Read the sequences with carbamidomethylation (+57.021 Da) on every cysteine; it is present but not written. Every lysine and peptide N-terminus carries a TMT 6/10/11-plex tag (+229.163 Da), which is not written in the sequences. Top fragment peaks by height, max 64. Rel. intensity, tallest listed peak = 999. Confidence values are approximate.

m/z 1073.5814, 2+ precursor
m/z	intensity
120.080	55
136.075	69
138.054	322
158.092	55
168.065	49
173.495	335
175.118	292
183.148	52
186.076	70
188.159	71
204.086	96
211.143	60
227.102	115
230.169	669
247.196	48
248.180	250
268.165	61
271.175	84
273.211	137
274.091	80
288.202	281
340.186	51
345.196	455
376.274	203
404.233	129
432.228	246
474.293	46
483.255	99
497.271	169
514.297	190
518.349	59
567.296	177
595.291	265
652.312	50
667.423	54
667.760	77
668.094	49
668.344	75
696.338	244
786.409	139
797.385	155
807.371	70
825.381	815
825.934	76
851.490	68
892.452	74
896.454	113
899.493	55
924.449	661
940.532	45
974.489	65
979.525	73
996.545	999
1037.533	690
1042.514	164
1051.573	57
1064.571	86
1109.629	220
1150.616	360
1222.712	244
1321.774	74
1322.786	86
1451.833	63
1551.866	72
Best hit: DSYTEVLLPLGSQPELR 0.99
Mods: only the fixed ones; Monoisotopic mass: 2145.1520 Da; Mass error: -1.8 ppm; Intensity explained: 77%; Backbone bonds with an ion: 13 of 16; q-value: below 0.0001; Protein match: Acyl-CoA thioesterase 9 (ACOT9, A0A8W4FG64); Residues: 104-120; Taxon: Sus scrofa; Precursor neutral mass: 2145.148 Da; Order not fixed by the main ion series: G11-Q13, P14-E15
Explained peaks:
mz,ion
996.545,y9
825.381,b5
1037.533,b7
230.169,intact tag
924.449,b6
345.196,b1
1150.616,b8
175.118,y1
288.202,y2
595.291,b3
432.228,b2
696.338,b4
1222.712,y11
1109.629,y10
514.297,y4
567.296,a3
497.271,y4-17
797.385,a5
786.409,y7
404.233,a2
227.102,internal PE
896.454,a6
483.255,internal PLGSQ
1064.571,precursor-18(2+)
1322.786,y12 iso1
271.175,y2-17
668.344,a4
1321.774,y12
979.525,y9-17
1551.866,y14
807.371,b5-18
136.075,imm(Y)
268.165,internal PLG
211.143,internal LP
899.493,y8
158.092,y1-17
183.148,internal LP-28
340.186,internal PEL

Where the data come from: The sample analysed here came from Sus scrofa domesticus. Experimental condition: strain: Large White; material: myocardial tissue. The enzyme used for digestion was trypsin. The spectra come from Orbitrap Fusion, and fragmentation was by HCD.